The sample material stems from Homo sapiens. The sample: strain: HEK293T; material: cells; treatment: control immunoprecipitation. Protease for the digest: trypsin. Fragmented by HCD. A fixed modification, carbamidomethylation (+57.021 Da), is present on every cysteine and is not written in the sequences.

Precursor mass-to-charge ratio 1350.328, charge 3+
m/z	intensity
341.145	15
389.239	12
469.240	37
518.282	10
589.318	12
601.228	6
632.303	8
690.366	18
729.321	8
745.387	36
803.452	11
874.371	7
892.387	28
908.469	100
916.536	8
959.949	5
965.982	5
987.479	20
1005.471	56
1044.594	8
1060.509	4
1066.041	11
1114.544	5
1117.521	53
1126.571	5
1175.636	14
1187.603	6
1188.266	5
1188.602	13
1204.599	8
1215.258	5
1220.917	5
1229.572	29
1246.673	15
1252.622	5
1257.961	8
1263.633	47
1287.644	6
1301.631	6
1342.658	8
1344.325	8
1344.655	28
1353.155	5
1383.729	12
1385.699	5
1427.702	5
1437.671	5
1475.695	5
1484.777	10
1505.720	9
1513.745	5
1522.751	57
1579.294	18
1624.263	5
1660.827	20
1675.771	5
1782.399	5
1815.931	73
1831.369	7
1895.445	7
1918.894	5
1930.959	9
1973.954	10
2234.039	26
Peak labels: y16^2 = 908.469 | y16 = 1815.931 | y27^2 = 1522.751 | b8 = 1005.471 | b19^2 = 1117.521 | y33^3 = 1263.633 | int(PENK) = 469.240 | int(PENKYL) = 745.387 | b11 = 1344.655 | b7 = 892.387 | b19 = 2234.039 | y29^2 = 1660.827 | y28^2 = 1579.294 | y6 = 690.366 | y11 = 1246.673 | int(PEN) = 341.145 | y10 = 1175.636 | y12 = 1383.729 | y3 = 389.239 | y5 = 589.318 | y7 = 803.452 | y19^2 = 1066.041 | y4 = 518.282 | y13 = 1484.777 | y17 = 1930.959 | y8 = 916.536 | y9 = 1044.594 | b6 = 729.321 | int(PENKY) = 632.303 | p-18^3 = 1344.325 | b7-18 = 874.371 | b5 = 601.228 | y21^2 = 1187.603 | y23^2 = 1287.644 | b16 = 1918.894 | b25^2 = 1437.671 | b16^2 = 959.949 | y17^2 = 965.982 | y20-18^2 = 1114.544 | b12 = 1475.695 | y27-18^2 = 1513.745 | y24^2 = 1353.155 | b14 = 1675.771
Proposed sequence: MEPENKYLPELMAEKDSLDPSFTHAMQLLTAEIEK (prob. 0.99)
Chemical formula: C178H282N42O59S3; Protein: KH domain-containing, RNA-binding, signal transduction-associated protein 1 (KHDRBS1, Q07666); Location: 97-131; Neutral mass: 4047.962 Da